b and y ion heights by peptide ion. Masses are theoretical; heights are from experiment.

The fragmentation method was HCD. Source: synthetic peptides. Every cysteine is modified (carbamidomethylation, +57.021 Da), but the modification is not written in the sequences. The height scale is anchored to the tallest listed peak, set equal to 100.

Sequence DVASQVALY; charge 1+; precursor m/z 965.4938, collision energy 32
	182.081 | 4 y1
	215.103 | 80 b2
	286.140 | 100 b3
	295.165 | 13 y2
	366.202 | 2 y3
	373.172 | 38 b4
	501.230 | 57 b5
	593.329 | 1 y5
	600.299 | 54 b6
	671.336 | 25 b7
	784.420 | 4 b8

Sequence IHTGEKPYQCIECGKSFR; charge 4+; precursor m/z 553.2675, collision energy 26
	251.150 | 26 b2
	352.198 | 4 b3
	377.687 | 8 y6++
	409.219 | 5 y3
	515.571 | 6 y12+++
	558.269 | 3 y13+++
	578.766 | 3 y9++
	594.336 | 3 y5
	607.785 | 1 b10++
	620.291 | 13 y15+++
	642.795 | 3 y10++
	653.973 | 100 y16+++
	699.660 | 4 y17+++
	724.326 | 1 y11++
	728.848 | 1 b12++
	754.366 | 3 y6
	772.853 | 9 y12++
	883.409 | 3 y7

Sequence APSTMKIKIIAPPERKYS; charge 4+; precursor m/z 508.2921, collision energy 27
	106.050 | 8 y1
	169.097 | 15 b2
	429.249 | 5 b8++
	434.591 | 3 y11+++
	438.732 | 36 y7++
	450.272 | 5 b13+++
	472.285 | 5 y12+++
	474.251 | 13 y8++
	485.791 | 5 b9++
	530.793 | 8 y9++
	542.333 | 8 b10++
	558.664 | 8 y14+++
	577.852 | 3 b11++
	587.335 | 15 y10++
	592.346 | 18 y15+++
	621.357 | 100 y16+++
	651.382 | 5 y11++
	653.708 | 36 y17+++
	779.405 | 10 y6
	876.457 | 13 y7
	947.495 | 3 y8

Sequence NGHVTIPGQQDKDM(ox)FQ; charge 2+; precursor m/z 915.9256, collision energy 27
	147.076 | 9 y1
	294.145 | 7 y2
	309.131 | 21 b3
	408.199 | 24 b4
	509.247 | 22 b5
	622.331 | 45 b6
	684.302 | 5 y5
	769.357 | 7 b14++
	799.329 | 4 y6
	830.393 | 16 y14++
	842.891 | 8 b15++
	1112.468 | 5 y9
	1209.521 | 100 y10
	1275.644 | 4 b12
	1322.604 | 10 y11
	1423.652 | 15 y12
	1522.721 | 7 y13